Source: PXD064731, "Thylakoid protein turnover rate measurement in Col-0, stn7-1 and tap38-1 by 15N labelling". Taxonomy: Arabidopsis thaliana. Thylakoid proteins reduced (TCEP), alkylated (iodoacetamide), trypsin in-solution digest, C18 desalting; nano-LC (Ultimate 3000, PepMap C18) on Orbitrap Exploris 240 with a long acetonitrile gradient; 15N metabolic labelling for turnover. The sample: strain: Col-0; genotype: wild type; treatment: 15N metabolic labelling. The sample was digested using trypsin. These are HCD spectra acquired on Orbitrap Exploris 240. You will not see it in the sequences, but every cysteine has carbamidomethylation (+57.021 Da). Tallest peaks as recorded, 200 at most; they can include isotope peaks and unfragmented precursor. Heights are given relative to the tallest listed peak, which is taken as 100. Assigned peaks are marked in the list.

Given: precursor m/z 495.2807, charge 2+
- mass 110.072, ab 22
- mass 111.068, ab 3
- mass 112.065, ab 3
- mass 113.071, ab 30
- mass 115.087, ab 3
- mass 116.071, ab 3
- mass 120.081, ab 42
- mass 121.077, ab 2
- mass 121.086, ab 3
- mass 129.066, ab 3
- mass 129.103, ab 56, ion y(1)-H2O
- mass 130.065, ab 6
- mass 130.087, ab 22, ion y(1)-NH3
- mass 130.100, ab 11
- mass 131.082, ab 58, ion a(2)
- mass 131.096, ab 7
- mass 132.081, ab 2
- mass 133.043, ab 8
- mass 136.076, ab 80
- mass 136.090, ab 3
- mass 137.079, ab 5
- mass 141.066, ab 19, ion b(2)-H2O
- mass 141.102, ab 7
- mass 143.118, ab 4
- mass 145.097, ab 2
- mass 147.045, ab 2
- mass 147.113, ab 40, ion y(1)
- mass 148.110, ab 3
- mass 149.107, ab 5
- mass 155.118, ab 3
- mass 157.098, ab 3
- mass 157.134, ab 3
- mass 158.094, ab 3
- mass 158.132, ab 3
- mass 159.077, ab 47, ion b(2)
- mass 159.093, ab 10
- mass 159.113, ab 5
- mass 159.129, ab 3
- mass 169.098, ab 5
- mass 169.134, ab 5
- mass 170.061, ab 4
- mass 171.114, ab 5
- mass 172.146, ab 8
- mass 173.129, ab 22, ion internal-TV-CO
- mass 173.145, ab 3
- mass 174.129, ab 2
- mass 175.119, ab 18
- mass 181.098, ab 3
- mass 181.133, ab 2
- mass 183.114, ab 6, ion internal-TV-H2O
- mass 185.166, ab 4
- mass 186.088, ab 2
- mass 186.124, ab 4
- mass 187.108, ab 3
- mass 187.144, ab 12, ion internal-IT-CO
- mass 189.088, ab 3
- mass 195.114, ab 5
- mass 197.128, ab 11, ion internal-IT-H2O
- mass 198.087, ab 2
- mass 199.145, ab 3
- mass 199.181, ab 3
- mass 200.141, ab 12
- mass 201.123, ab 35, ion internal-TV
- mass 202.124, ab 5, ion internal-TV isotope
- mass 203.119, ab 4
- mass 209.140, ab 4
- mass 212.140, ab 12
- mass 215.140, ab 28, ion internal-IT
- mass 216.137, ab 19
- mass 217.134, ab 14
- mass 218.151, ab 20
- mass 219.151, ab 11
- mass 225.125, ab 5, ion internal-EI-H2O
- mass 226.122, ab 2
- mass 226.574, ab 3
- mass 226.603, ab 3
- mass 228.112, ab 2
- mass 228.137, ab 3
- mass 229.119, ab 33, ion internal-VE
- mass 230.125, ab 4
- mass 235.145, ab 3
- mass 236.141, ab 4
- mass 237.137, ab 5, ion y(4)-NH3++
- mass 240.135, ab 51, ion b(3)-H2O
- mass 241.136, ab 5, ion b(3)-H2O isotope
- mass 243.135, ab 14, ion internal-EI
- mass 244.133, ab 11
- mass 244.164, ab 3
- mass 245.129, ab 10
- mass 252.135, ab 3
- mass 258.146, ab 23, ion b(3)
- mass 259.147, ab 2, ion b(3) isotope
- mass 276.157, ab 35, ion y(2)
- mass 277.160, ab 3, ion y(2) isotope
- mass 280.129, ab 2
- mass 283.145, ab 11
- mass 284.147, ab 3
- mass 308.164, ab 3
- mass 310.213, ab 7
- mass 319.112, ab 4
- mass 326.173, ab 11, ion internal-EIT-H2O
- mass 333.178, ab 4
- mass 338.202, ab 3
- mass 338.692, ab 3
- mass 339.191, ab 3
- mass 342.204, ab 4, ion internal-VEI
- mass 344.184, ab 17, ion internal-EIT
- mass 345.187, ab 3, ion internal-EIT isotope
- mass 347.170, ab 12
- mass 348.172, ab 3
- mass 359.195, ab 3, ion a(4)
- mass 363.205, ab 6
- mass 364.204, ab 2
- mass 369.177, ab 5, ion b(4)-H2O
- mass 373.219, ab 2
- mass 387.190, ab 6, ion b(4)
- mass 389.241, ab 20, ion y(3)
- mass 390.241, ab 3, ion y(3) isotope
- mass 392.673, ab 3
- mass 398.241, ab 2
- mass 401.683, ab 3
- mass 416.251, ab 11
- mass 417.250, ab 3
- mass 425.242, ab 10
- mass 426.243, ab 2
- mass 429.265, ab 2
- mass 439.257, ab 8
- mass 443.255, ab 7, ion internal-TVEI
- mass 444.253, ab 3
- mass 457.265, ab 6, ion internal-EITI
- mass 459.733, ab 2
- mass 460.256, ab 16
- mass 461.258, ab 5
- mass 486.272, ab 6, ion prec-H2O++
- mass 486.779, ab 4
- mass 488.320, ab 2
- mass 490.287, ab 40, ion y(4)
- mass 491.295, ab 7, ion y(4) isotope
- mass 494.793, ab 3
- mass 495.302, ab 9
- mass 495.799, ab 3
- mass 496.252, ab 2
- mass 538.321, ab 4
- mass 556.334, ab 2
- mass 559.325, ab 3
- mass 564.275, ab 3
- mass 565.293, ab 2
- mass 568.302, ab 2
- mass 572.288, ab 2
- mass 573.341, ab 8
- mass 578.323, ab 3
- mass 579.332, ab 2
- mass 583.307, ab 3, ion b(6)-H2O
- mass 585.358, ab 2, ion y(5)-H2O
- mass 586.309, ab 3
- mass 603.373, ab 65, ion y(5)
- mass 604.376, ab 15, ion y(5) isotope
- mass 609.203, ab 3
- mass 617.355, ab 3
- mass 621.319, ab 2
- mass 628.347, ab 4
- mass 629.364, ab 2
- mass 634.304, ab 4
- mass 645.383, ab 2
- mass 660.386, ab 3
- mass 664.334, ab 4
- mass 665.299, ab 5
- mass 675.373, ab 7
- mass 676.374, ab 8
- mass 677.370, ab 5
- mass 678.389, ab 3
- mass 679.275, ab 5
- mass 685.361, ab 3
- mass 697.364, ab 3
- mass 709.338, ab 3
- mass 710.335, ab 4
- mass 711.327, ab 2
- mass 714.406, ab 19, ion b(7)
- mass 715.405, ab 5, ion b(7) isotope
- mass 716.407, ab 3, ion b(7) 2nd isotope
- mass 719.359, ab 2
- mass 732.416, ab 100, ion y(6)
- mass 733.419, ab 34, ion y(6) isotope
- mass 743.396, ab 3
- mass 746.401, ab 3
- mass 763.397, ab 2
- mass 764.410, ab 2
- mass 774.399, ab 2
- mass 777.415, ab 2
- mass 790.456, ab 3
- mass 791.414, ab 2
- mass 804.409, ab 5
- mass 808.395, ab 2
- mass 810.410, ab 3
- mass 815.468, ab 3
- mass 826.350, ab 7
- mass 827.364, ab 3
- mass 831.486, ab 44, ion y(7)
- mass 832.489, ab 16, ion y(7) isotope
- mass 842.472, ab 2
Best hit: GTVEITIEK (confident)
Mods: none | Error: +2.8 ppm | Matched intensity: 54% | Stretches of unproven order: G1-T2